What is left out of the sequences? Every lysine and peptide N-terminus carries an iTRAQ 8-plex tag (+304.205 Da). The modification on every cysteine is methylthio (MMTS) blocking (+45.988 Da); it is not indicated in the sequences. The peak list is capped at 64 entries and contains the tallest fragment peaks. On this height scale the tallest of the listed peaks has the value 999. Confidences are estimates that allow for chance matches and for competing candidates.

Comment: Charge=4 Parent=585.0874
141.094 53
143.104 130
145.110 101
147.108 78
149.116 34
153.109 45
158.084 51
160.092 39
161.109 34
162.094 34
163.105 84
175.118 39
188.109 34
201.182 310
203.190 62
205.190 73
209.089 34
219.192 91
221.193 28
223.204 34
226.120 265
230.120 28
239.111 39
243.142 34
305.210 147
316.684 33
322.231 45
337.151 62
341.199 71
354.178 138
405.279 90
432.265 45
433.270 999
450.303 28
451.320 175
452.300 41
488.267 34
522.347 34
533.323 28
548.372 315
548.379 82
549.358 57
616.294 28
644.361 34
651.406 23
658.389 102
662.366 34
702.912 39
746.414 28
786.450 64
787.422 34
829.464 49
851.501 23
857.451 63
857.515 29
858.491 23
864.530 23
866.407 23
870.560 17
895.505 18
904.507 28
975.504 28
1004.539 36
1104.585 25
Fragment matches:
mz,ion
433.270,b1
548.372,y2
451.320,y1
354.178,PQQ internal
658.389,b3
405.279,a1
786.450,b4
702.912,y10 2+
904.507,y13 2+
895.505,y13-H2O 2+
Interpretation: QPQQFPSRPPPPQPK
Probability correct: 0.99
Formula: C93[13C]14H169N29[15N]2O27
Monoisotopic mass: 2336.3215 Da
Protein match: Disintegrin and metalloproteinase domain-containing protein 9 (ADAM9, Q13443)
Taxon: Homo sapiens
Neutral mass: 2336.320 Da
Residues the ladder does not order: P6-Q13

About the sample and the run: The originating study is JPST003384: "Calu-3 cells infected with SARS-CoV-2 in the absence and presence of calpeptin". The sample analysed here came from Homo sapiens. Recorded for this sample: strain: Calu-3; material: cells. The peptides come from proteins digested with trypsin. Run on TripleTOF 5600.